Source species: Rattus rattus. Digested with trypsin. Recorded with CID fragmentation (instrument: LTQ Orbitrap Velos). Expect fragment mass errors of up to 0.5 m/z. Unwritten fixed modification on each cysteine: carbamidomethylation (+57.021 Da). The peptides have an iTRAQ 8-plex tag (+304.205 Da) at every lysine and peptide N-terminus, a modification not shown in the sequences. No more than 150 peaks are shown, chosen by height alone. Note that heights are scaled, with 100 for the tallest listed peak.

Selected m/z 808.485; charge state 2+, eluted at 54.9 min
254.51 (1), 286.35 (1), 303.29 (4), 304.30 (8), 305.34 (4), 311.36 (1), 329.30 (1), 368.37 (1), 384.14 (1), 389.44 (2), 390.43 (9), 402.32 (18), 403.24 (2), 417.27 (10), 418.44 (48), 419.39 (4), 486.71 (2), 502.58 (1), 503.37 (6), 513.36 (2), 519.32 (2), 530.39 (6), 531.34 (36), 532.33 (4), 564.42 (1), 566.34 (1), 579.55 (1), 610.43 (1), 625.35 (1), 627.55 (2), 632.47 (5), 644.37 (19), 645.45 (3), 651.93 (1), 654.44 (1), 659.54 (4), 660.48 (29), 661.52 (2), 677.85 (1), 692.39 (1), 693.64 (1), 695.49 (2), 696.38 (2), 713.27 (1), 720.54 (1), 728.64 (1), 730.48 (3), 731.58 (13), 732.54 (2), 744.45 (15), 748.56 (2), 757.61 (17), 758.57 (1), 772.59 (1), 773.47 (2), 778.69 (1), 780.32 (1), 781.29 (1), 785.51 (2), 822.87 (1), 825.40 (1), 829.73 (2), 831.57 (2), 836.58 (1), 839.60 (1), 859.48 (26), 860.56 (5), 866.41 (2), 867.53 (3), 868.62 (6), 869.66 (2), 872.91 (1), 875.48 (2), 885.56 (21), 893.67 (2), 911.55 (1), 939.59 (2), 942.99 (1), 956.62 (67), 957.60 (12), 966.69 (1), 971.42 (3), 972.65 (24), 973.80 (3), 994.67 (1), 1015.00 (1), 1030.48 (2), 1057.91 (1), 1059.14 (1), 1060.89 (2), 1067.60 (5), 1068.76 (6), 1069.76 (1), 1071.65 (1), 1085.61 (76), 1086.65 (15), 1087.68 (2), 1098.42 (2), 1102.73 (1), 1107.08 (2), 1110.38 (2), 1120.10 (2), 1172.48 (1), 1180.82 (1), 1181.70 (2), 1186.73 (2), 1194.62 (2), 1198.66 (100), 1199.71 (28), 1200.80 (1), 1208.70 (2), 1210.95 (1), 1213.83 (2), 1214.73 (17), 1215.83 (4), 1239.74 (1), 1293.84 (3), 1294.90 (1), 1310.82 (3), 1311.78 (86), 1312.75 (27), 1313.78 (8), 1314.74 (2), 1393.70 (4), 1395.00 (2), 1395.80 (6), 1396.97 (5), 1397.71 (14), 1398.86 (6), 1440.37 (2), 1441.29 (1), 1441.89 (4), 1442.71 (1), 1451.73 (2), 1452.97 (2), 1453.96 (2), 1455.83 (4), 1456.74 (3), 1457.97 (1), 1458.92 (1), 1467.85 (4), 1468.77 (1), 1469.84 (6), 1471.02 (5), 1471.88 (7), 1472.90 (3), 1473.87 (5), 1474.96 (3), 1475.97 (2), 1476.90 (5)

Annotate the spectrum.
y10	1198.66
y9	1085.61
y8	956.62
b1	418.44
y4	531.34
b3	660.48
y10 M+1	1199.71
b5	859.48
b6	972.65
y7	885.56
y5	644.37
y3	402.32
b8	1214.73
y6	757.61
y9 M+1	1086.65
b4	731.58
y8 M+1	957.60
a1	390.43
y7-NH3	868.62
a2	503.37
b7-NH3	1068.76
y9-H2O	1067.60
b5 M+1	860.56
a3	632.47
y4 M+1	532.33
b1 M+1	419.39
b8 M+1	1215.83
y2	303.29
b10	1441.89
y5 M+1	645.45
y7-H2O	867.53
b6 M+1	973.80
y3 M+1	403.24
a8	1186.73
y7-NH3 M+1	869.66
b3 M+1	661.52
b4 M+1	732.54
b7-NH3 M+1	1069.76
y6 M+1	758.57
b10 M+1	1442.71

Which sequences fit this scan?
1. LLEAQILEVQR, firm, 99%

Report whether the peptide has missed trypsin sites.
It has none.

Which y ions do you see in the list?
y2, y3, y4, y5, y6, y7, y8, y9 and y10.

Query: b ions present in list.
b1, b3, b4, b5, b6, b8 and b10.

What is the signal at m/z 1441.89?
The peak at m/z 1441.89 belongs to b10, i.e. the first 10 residues (LLEAQILEVQ), charge 1+.